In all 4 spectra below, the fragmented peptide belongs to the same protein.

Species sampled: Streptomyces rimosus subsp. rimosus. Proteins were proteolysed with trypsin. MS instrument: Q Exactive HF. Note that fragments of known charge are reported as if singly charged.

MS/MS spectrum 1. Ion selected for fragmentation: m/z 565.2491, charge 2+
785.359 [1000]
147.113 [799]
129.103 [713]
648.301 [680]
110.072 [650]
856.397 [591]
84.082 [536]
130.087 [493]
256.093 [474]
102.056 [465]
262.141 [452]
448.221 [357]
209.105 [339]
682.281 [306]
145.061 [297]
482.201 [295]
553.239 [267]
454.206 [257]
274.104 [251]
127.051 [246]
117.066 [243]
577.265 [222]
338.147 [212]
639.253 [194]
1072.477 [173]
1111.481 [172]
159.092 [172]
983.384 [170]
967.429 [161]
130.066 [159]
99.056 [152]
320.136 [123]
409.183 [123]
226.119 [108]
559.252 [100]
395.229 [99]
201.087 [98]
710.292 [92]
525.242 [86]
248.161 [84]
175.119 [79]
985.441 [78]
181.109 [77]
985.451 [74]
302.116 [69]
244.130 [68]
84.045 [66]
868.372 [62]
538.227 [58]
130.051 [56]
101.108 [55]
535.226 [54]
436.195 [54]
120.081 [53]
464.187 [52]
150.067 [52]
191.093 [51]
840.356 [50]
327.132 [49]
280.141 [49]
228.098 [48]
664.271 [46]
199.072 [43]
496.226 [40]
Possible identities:
1. GSEAHAEWDK [near certain]
Fragment annotation: 147.113 (y1), 262.141 (y2), 448.221 (y3), 577.265 (y4), 648.301 (y5), 785.359 (y6), 856.397 (y7), 985.441 (y8), 1072.477 (y9), 145.061 (b2), 274.104 (b3), 482.201 (b5), 553.239 (b6), 682.281 (b7), 983.384 (b9), 129.103 (y1-H2O), 130.087 (y1-NH3), 244.130 (y2-H2O), 559.252 (y4-H2O), 967.429 (y8-H2O), 127.051 (b2-H2O), 256.093 (b3-H2O), 327.132 (b4-H2O), 464.187 (b5-H2O), 535.226 (b6-H2O), 664.271 (b7-H2O), 117.066 (a2), 454.206 (a5), 525.242 (a6), 181.109 (int. AH-CO), 201.087 (int. EA), 209.105 (int. AH), 280.141 (int. AHA), 302.116 (int. WD), 320.136 (int. EAH-H2O), 338.147 (int. EAH), 409.183 (int. EAHA), 84.045 (immonium E-H2O), 84.082 (immonium K-NH3), 101.108 (immonium K), 102.056 (immonium E), 110.072 (immonium H), 159.092 (immonium W)

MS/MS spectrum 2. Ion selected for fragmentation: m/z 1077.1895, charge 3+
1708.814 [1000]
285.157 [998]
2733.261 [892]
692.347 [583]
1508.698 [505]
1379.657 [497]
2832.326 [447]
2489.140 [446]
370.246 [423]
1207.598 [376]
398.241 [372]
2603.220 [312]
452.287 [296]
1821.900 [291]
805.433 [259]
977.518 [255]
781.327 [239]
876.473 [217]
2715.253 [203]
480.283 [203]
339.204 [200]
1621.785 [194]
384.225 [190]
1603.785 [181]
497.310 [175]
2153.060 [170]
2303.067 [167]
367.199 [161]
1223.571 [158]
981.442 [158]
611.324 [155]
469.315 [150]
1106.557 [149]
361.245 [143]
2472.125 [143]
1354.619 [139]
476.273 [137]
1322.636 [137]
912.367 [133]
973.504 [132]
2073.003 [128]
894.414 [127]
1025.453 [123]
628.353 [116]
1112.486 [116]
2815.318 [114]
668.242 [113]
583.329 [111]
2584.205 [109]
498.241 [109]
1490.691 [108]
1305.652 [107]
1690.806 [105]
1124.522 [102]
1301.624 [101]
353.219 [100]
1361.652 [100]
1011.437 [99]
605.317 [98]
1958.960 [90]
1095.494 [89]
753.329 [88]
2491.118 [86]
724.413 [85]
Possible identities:
1. LGNLVMLWDDNHISIEGDTETAISEDTIK [near certain]
Fragment annotation: 361.245 (y3), 476.273 (y4), 605.317 (y5), 692.347 (y6), 805.433 (y7), 876.473 (y8), 977.518 (y9), 1106.557 (y10), 1207.598 (y11), 1322.636 (y12), 1379.657 (y13), 1508.698 (y14), 1621.785 (y15), 1708.814 (y16), 1821.900 (y17), 1958.960 (y18), 2073.003 (y19), 2303.067 (y21), 2489.140 (y22), 1301.624 (y23^2+), 2733.261 (y24), 2832.326 (y25), 285.157 (b3), 398.241 (b4), 497.310 (b5), 628.353 (b6), 1361.652 (y13-H2O), 1490.691 (y14-H2O), 1603.785 (y15-H2O), 1690.806 (y16-H2O), 2472.125 (y22-NH3), 2584.205 (y23-H2O), 2715.253 (y24-H2O), 2815.318 (y25-NH3), 480.283 (b5-NH3), 611.324 (b6-NH3), 724.413 (b7-NH3), 370.246 (a4), 469.315 (a5), 384.225 (int. GNLV)

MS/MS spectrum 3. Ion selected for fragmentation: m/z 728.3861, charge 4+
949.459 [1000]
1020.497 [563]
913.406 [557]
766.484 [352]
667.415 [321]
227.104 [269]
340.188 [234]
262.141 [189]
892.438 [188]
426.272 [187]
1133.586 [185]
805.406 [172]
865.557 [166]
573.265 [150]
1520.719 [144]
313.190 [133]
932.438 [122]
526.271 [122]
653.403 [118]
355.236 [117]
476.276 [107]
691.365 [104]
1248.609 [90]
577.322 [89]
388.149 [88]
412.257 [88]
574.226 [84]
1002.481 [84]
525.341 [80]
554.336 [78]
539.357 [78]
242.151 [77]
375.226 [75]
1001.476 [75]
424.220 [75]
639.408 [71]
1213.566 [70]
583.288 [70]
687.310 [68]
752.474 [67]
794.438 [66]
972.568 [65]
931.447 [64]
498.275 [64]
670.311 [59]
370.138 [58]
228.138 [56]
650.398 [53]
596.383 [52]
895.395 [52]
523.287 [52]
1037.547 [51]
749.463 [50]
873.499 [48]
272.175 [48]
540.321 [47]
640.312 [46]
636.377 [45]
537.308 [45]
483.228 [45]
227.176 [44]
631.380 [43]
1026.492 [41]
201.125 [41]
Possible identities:
1. ILQALGAVVPELWGGSADLAGSNNTTIDK [near certain]
Fragment annotation: 262.141 (y2), 375.226 (y3), 476.276 (y4), 577.322 (y5), 691.365 (y6), 805.406 (y7), 892.438 (y8), 949.459 (y9), 1020.497 (y10), 1133.586 (y11), 1248.609 (y12), 1520.719 (y16), 227.176 (b2), 355.236 (b3), 426.272 (b4), 539.357 (b5), 596.383 (b6), 667.415 (b7), 766.484 (b8), 865.557 (b9), 931.447 (y9-H2O), 932.438 (y9-NH3), 1002.481 (y10-H2O), 650.398 (b7-NH3), 749.463 (b8-NH3), 227.104 (int. PE), 242.151 (int. LQ), 313.190 (int. LQA), 340.188 (int. PEL), 526.271 (int. PELW), 583.288 (int. PELWG), 640.312 (int. PELWGG)

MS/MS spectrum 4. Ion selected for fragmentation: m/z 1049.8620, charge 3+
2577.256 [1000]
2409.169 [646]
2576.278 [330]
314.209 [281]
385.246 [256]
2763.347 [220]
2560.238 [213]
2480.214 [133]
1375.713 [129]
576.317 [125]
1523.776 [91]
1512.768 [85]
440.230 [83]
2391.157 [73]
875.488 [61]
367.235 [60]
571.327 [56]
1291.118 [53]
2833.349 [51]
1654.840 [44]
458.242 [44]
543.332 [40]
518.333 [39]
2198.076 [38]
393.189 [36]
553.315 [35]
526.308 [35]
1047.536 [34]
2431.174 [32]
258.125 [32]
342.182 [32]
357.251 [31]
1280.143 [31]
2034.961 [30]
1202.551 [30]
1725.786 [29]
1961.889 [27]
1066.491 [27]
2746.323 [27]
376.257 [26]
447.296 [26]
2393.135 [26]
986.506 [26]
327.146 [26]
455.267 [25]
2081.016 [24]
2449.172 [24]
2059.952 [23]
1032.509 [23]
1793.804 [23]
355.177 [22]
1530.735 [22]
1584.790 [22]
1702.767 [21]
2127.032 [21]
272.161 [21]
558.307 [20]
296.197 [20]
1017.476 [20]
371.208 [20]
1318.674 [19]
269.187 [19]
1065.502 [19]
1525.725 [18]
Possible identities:
1. SIIAWPAPNAQNTEAAHGSALGDEEVAATKK [near certain]
Fragment annotation: 376.257 (y3), 447.296 (y4), 518.333 (y5), 875.488 (y8), 1047.536 (y10), 1375.713 (y14), 1512.768 (y15), 1654.840 (y17), 2127.032 (y21), 2198.076 (y22), 2409.169 (y24), 2480.214 (y25), 2577.256 (y26), 2763.347 (y27), 314.209 (b3), 385.246 (b4), 571.327 (b5), 2391.157 (y24-H2O), 2560.238 (y26-NH3), 2746.323 (y27-NH3), 296.197 (b3-H2O), 367.235 (b4-H2O), 553.315 (b5-H2O), 357.251 (a4), 543.332 (a5), 258.125 (int. AW), 272.161 (int. SAL), 355.177 (int. AWP), 371.208 (int. IAW)

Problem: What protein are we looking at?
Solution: Transketolase (tkt, A0ABY3Z9W4).

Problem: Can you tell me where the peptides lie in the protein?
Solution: LGNLVMLWDDNHISIEGDTETAISEDTIK (190-218), SIIAWPAPNAQNTEAAHGSALGDEEVAATKK (264-294), GSEAHAEWDK (321-330), ILQALGAVVPELWGGSADLAGSNNTTIDK (380-408).

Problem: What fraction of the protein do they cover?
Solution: 99/692 residues (14%).